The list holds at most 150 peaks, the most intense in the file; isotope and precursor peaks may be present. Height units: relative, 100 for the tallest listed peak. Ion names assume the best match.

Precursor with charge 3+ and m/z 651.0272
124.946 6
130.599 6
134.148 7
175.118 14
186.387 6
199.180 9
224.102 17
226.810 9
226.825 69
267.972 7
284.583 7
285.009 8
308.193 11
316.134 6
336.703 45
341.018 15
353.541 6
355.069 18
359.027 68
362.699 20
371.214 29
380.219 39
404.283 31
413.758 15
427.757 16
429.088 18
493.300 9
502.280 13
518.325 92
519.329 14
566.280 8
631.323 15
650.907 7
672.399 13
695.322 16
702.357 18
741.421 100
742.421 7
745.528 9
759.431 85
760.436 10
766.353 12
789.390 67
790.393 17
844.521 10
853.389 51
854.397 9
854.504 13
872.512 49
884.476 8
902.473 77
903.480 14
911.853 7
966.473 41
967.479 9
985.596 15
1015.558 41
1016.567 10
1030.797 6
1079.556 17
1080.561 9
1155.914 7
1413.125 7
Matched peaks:
175.118: y1 +R
566.280: y4 +MM[Oxidation]L
695.322: y5 +E
766.353: y6 +A
853.389: y7 +S
966.473: y8 +L
1079.556: y9 +I
404.283: b1 +[TMTpro]-V
518.325: b2 +N
672.399: b4 +PG
759.431: b5 +S
872.512: b6 +I
985.596: b7 +I
502.280: y4-CH4SO
631.323: y5-CH4SO
702.357: y6-CH4SO
789.390: y7-CH4SO
902.473: y8-CH4SO
1015.558: y9-CH4SO
741.421: b5-H2O
854.504: b6-H2O
844.521: a6
134.148: reporter
519.329: b2 13C
742.421: b5-H2O 13C
760.436: b5 13C
790.393: y7-CH4SO 13C
854.397: y7 13C
903.480: y8-CH4SO 13C
967.479: y8 13C
1016.567: y9-CH4SO 13C
1080.561: y9 13C
Rank 1: [TMTpro]-VNPGSIILSAEMM[Oxidation]LR - 65%; [TMTpro]-VNPGSIILSAEM[Oxidation]MLR - 35%

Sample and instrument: Protein cleavage by trypsin. Mass spectrometer: Orbitrap Fusion Lumos.